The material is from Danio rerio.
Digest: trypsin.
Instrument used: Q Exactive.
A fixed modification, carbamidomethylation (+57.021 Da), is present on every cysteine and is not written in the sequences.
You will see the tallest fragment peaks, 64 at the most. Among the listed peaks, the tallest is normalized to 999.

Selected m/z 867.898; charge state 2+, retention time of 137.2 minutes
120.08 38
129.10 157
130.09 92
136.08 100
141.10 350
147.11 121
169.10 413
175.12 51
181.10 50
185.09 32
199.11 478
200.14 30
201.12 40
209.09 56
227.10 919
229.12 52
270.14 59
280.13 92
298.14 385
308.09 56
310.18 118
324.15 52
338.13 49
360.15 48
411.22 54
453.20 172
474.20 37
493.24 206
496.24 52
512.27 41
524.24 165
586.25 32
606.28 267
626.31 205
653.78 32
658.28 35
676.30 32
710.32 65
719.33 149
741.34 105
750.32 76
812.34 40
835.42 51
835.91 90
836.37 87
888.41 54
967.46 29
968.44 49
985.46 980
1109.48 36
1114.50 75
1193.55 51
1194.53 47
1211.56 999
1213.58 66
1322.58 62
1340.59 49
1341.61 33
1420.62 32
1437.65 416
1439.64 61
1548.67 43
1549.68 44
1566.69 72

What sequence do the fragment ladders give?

Given a precursor m/z of 867.898 and a charge of 2+, the neutral mass equals 1733.781 Da.

y series, read from the C-terminus, beginning at water plus a proton (19.018):
y1 147.11: +128.09 = K
y2 310.18: +163.07 = Y
y3 411.22: +101.04 = T
y4 512.27: +101.05 = T
y5 626.31: +114.04 = N
y6 741.34: +115.03 = D
y7 888.41: +147.07 = F
y8 985.46: +97.05 = P
y9 1114.50: +129.04 = E
y10 1211.56: +97.06 = P
y11 1340.59: +129.03 = E
y12 1437.65: +97.06 = P
y13 1566.69: +129.04 = E
Delta (MH+ - last y): 168.10 = tentatively A + P, order unknown

b ions read from the N-terminal end; the starting point is a proton (1.007):
b2 169.10: +168.09 = tentatively A + P, order unknown
b3 298.14: +129.04 = E
b5 524.24: +226.10 = tentatively E + P, order unknown
b7 750.32: +226.08 = tentatively E + P, order unknown
b? 1109.48: +359.16 = an unread stretch

What the steps support is {168.09}EPEPEPFDNTTYK; they leave the rest open.

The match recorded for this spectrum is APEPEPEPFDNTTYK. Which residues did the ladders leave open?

- AP: calculated 168.090, observed 168.09
Peptide mass: 1733.778 Da (calculated).

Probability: 99%
Assigned peaks: imm F at 120.08 | y1-H2O at 129.10 | y1-NH3 at 130.09 | imm Y at 136.08 | a2 at 141.10 | y1 at 147.11 | b2 at 169.10 | internal PE-CO at 199.11 | internal PE-H2O at 209.09 | internal PE at 227.10 | a3 at 270.14 | b3-H2O at 280.13 | b3 at 298.14 | y2 at 310.18 | internal PEP at 324.15 | internal PFD at 360.15 | y3 at 411.22 | internal PEPE at 453.20 | internal PFDN at 474.20 | y8++ at 493.24 | a5 at 496.24 | y4 at 512.27 | b5 at 524.24 | internal PEPFD at 586.25 | y10++ at 606.28 | y5 at 626.31 | y12-H2O++ at 710.32 | y12++ at 719.33 | y6 at 741.34 | b7 at 750.32 | y7 at 888.41 | y8-H2O at 967.46 | y8-NH3 at 968.44 | y8 at 985.46 | b10 at 1109.48 | y9 at 1114.50 | y10-H2O at 1193.55 | y10-NH3 at 1194.53 | y10 at 1211.56 | y11-H2O at 1322.58 | y11 at 1340.59 | y12-NH3 at 1420.62 | y12 at 1437.65 | y13-H2O at 1548.67 | y13-NH3 at 1549.68 | y13 at 1566.69